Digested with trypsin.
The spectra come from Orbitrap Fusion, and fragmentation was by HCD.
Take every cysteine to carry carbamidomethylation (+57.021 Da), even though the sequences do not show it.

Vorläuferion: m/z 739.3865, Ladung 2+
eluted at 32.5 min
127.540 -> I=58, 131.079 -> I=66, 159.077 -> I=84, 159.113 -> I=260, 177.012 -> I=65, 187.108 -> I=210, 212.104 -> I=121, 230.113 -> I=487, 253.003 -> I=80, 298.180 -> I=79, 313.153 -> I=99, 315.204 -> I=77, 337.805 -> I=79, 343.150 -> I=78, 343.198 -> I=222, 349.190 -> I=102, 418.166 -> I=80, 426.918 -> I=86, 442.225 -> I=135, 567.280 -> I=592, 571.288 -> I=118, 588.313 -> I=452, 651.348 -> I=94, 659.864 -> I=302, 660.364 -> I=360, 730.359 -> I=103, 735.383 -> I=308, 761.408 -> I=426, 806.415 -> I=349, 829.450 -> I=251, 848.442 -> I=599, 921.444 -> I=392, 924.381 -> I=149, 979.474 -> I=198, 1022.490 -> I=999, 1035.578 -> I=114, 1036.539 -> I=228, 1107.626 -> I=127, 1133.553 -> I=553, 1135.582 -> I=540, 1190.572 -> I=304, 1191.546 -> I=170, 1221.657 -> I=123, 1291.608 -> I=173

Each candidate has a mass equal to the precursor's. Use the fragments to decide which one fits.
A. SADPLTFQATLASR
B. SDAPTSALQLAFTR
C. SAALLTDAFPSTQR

Which one? C, SAALLTDAFPSTQR.

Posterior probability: 0.99
Fragment assignments: y5 at 588.313 | y6 +F at 735.383 | y7 +A at 806.415 | y8 +D at 921.444 | y9 +T at 1022.490 | y10 +L at 1135.582 | b2 +SA at 159.077 | b3 +A at 230.113 | b4 +L at 343.198 | y5-NH3 at 571.288 | y12-H2O²⁺ at 651.348 | b3-H2O at 212.104 | a2 at 131.079 | a4 at 315.204